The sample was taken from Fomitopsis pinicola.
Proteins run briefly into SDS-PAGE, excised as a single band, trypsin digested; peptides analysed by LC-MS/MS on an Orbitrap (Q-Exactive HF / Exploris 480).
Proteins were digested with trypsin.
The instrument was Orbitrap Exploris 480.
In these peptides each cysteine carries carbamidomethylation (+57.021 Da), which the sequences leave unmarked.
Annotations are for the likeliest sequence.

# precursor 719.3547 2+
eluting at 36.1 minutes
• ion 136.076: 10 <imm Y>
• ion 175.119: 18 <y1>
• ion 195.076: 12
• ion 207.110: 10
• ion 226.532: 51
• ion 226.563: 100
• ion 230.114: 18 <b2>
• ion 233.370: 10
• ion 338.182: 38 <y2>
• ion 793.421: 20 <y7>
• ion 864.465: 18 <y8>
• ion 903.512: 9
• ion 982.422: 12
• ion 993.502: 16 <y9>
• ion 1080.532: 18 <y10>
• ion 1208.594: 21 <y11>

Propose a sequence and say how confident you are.
TQQSEAGAVIDYR
Estimated confidence: 99%

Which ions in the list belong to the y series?
y1, y2, y7, y8, y9, y10 and y11.

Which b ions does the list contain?
b2.